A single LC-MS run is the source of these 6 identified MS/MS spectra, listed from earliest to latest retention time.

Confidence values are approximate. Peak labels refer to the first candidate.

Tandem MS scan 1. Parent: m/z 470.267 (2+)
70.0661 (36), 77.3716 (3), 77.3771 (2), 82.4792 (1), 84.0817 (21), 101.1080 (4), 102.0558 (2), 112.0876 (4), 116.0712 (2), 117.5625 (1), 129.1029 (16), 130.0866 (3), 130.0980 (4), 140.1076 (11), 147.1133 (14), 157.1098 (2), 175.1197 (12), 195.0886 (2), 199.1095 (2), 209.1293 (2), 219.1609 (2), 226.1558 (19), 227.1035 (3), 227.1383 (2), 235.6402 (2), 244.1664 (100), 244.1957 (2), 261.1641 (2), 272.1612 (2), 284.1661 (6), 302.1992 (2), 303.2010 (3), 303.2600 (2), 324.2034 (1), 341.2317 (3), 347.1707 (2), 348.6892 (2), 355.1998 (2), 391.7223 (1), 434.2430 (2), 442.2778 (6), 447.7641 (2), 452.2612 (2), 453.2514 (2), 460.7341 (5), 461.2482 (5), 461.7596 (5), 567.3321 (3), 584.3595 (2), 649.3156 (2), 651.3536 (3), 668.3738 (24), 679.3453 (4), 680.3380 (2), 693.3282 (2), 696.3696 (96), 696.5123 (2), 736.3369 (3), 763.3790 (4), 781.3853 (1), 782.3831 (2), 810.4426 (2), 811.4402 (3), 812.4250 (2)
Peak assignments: 147.1133 y1, 244.1664 y2, 341.2317 b2, 567.3321 b4, 284.1661 b4(2+), 696.3696 b5, 348.6892 b5(2+), 129.1029 y1-H2O, 130.0866 y1-NH3, 226.1558 y2-H2O, 227.1383 y2-NH3, 355.1998 y3-H2O, 324.2034 b2-NH3, 452.2612 b3-H2O, 453.2514 b3-NH3, 679.3453 b5-NH3, 442.2778 a3, 668.3738 a5, 461.7596 p-NH3(2+), 199.1095 int. EP-CO, 227.1035 int. EP, 70.0661 imm(P), 84.0817 imm(K-NH3), 101.1080 imm(K), 102.0558 imm(E), 112.0876 imm(R-NH3)
Candidates: {"RK[+56.0262]EPEPK": "very likely"}
Molecular formula: C41H70N12O13
Intensity explained: 79%
Cleavages seen: 4 of 6
Precursor neutral mass: 938.519 Da
Stretches of unproven order: R1-K2, E3-P4

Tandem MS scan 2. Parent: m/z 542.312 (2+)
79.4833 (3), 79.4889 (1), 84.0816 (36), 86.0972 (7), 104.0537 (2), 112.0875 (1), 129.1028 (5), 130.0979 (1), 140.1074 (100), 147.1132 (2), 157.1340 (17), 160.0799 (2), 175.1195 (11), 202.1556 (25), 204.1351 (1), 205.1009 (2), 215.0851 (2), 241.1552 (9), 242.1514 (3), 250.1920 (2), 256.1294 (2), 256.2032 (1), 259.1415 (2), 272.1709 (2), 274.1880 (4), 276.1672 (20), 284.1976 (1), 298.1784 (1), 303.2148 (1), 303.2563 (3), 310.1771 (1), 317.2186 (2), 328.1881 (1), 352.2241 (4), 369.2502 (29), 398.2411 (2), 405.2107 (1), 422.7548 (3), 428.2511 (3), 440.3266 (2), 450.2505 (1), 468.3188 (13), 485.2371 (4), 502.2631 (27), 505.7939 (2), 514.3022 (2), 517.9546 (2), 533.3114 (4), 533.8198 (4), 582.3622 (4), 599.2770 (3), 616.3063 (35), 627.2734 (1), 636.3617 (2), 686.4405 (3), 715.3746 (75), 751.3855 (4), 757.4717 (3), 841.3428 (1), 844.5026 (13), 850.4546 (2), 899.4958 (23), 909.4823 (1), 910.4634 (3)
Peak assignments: 175.1195 y1, 276.1672 y2, 405.2107 y3, 502.2631 y4, 616.3063 y5, 715.3746 y6, 899.4958 y7, 450.2505 y7(2+), 369.2502 b2, 468.3188 b3, 582.3622 b4, 259.1415 y2-NH3, 485.2371 y4-NH3, 599.2770 y5-NH3, 352.2241 b2-NH3, 157.1340 a1, 440.3266 a3, 533.3114 p-H2O(2+), 256.2032 int. K[+56.0262]V-CO, 284.1976 int. K[+56.0262]V, 398.2411 int. K[+56.0262]VN, 112.0875 imm(R-NH3)
Candidates: {"K[+56.0262]K[+56.0262]VNPETR": "very likely"}
Molecular formula: C47H82N14O15
Intensity explained: 51%
Cleavages seen: 7 of 7
Precursor neutral mass: 1082.609 Da
Stretches of unproven order: none

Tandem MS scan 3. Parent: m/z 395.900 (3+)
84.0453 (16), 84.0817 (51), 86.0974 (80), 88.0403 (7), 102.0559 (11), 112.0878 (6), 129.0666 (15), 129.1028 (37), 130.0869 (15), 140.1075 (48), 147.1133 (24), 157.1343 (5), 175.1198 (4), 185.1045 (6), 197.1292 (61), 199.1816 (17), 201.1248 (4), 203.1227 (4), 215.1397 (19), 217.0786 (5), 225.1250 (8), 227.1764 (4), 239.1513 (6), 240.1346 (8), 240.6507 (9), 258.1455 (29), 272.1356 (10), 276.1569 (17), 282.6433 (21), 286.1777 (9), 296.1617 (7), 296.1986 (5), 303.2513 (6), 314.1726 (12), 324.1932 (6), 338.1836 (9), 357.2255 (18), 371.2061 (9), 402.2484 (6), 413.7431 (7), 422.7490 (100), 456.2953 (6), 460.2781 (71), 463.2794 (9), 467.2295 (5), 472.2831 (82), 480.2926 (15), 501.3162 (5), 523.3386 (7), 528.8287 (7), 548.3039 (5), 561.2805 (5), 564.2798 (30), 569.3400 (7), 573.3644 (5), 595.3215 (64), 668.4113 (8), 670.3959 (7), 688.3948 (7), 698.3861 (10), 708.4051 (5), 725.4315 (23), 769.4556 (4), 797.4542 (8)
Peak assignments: 147.1133 y1, 276.1569 y2, 460.2781 y3, 573.3644 y4, 688.3948 y5, 422.7490 y6(2+), 472.2831 y7(2+), 528.8287 y8(2+), 129.1028 y1-H2O, 130.0869 y1-NH3, 258.1455 y2-H2O, 413.7431 y6-H2O(2+), 463.2794 y7-H2O(2+), 225.1250 b2-H2O, 324.1932 b3-H2O, 480.2926 b4-H2O, 240.6507 b4-H2O(2+), 595.3215 b5-H2O, 708.4051 b6-H2O, 102.0559 a1, 215.1397 a2, 272.1356 int. RD, 286.1777 int. K[+56.0262]E-CO, 296.1617 int. K[+56.0262]E-H2O, 314.1726 int. K[+56.0262]E, 371.2061 int. VRD, 569.3400 int. RDIK[+56.0262], 84.0453 imm(E-H2O), 84.0817 imm(K-NH3), 86.0974 imm(L/I), 88.0403 imm(D), 112.0878 imm(R-NH3)
Candidates: {"EIVRDIK[+56.0262]EK": "very likely"}
Molecular formula: C52H92N14O17
Intensity explained: 67%
Cleavages seen: 8 of 8
Precursor neutral mass: 1184.678 Da
Stretches of unproven order: none

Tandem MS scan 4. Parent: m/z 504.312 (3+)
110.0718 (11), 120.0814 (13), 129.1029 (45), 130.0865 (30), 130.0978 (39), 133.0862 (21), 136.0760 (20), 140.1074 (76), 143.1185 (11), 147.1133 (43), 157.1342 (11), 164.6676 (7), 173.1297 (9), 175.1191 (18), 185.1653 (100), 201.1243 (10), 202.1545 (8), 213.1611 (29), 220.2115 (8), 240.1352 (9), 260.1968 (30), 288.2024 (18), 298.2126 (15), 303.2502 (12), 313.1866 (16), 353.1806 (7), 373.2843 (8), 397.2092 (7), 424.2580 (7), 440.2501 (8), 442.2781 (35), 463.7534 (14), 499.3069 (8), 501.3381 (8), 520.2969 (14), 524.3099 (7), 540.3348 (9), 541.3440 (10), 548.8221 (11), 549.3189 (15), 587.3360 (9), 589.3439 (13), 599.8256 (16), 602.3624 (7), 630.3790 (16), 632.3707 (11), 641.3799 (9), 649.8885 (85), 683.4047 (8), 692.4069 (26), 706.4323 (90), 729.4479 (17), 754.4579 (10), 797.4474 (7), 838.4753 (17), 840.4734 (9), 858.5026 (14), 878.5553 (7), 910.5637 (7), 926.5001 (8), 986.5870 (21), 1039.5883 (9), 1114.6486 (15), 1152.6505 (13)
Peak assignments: 147.1133 y1, 260.1968 y2, 373.2843 y3, 501.3381 y4, 630.3790 y5, 729.4479 y6, 858.5026 y7, 986.5870 y8, 1114.6486 y9, 649.8885 y10(2+), 706.4323 y11(2+), 213.1611 b2, 129.1029 y1-H2O, 130.0865 y1-NH3, 840.4734 y7-H2O, 548.8221 y9-H2O(2+), 549.3189 y9-NH3(2+), 641.3799 y10-NH3(2+), 185.1653 a2, 298.2126 int. LK[+56.0262], 313.1866 int. K[+56.0262]Q
Candidates: {"VLK[+56.0262]QKEVEQLIK": "very likely"}
Molecular formula: C69H123N17O20
Intensity explained: 51%
Cleavages seen: 11 of 11
Precursor neutral mass: 1509.914 Da
Stretches of unproven order: none

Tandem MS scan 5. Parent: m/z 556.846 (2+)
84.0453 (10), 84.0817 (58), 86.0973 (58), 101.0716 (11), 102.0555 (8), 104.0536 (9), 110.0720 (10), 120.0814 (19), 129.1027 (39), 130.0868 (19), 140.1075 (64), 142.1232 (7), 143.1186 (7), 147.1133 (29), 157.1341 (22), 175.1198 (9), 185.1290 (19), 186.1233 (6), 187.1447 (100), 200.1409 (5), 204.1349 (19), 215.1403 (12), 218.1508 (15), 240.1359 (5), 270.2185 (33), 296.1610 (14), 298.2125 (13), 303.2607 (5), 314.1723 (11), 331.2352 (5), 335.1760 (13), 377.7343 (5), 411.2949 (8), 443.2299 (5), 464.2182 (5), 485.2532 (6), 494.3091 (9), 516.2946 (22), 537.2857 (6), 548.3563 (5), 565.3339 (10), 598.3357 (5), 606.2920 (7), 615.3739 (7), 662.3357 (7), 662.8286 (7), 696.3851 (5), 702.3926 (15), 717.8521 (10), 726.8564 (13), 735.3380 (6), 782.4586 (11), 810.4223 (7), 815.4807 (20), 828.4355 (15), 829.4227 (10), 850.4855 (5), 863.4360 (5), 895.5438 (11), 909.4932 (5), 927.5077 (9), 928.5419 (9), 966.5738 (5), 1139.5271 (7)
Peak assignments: 147.1133 y1, 218.1508 y2, 331.2352 y3, 565.3339 y5, 702.3926 y6, 815.4807 y7, 298.2125 b2, 411.2949 b3, 548.3563 b4, 782.4586 b6, 895.5438 b7, 966.5738 b8, 129.1027 y1-H2O, 130.0868 y1-NH3, 200.1409 y2-H2O, 157.1341 a1, 270.2185 a2, 485.2532 int. LHSF, 84.0817 imm(K-NH3), 86.0973 imm(L/I), 110.0720 imm(H), 120.0814 imm(F)
Candidates: {"K[+56.0262]LLHSFLAK": "very likely"}
Molecular formula: C54H89N13O12
Intensity explained: 44%
Cleavages seen: 6 of 8
Precursor neutral mass: 1111.677 Da
Stretches of unproven order: K1-L2, S5-F6

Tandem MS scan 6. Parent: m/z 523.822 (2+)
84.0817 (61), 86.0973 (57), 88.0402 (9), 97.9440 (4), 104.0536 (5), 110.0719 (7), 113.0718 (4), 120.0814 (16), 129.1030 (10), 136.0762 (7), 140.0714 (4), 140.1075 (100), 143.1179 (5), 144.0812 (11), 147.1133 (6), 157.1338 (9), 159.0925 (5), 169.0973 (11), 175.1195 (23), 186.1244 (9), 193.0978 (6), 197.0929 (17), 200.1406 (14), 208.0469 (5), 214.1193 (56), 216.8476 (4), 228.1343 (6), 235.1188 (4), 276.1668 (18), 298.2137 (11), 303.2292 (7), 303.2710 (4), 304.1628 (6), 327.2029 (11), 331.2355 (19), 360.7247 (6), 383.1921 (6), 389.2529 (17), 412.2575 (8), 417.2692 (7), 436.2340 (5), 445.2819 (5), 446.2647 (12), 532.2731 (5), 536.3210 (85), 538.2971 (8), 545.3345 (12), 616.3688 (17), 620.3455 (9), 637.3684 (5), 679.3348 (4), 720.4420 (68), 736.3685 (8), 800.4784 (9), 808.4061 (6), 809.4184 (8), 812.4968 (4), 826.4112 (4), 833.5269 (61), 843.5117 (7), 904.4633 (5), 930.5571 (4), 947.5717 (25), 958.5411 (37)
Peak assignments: 175.1195 y1, 276.1668 y2, 389.2529 y3, 536.3210 y4, 720.4420 y5, 360.7247 y5(2+), 833.5269 y6, 417.2692 y6(2+), 947.5717 y7, 214.1193 b2, 327.2029 b3, 197.0929 b2-NH3, 186.1244 a2, 200.1406 int. NL-CO, 228.1343 int. NL, 298.2137 int. LK[+56.0262], 412.2575 int. NLK[+56.0262], 445.2819 int. LK[+56.0262]F, 86.0973 imm(L/I), 120.0814 imm(F)
Candidates: {"VNLK[+56.0262]FLTR": "very likely"}
Molecular formula: C49H83N13O12
Intensity explained: 52%
Cleavages seen: 7 of 7
Precursor neutral mass: 1045.629 Da
Stretches of unproven order: none

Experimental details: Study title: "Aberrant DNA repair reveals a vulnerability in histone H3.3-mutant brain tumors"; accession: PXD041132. The sample was obtained from Homo sapiens. Experimental condition: strain: U2OS; material: cells (histone gel bands from total extract). Enzymatic digestion was performed using trypsin. Tandem mass spectra were obtained on Q Exactive HF by means of HCD fragmentation.